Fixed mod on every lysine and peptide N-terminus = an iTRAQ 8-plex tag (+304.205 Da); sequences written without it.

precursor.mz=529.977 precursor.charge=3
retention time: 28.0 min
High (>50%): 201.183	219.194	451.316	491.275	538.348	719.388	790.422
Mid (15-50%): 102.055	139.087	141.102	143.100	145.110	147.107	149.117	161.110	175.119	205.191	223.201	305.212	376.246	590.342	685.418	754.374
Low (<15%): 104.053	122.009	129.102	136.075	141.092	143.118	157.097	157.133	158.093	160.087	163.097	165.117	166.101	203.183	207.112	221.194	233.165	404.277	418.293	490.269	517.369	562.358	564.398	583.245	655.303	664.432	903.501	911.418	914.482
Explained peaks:
  451.316 y(1) +K
  538.348 y(2) +S
  685.418 y(3) +F
  376.246 b(1) +A
  491.275 b(2) +D
  590.342 b(3) +V
  719.388 b(4) +E
  790.422 b(5) +A
  903.501 b(6) +I
  102.055 imm. E
  305.212 whole tag
Candidate: ADVEAIFSK 99%
Elemental formula: C58[13C]14H118N16[15N]2O21; Monoisotopic mass: 1586.9129 Da; Intensity explained: 45%; Measured neutral mass: 1586.909 Da

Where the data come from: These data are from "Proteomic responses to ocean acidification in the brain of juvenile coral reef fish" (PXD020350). The sample under study is from Acanthochromis polyacanthus. Sample conditions: material: whole brain; time: juvenile, 5 weeks old; extract: protein, tryptic peptides, SCX fractionated; mixed channels: control and elevated CO2 (short-term, long-term, inter-generational) for sensitive and tolerant parental phenotypes. The peptides result from digestion with trypsin. Tandem mass spectra were obtained on Q Exactive HF.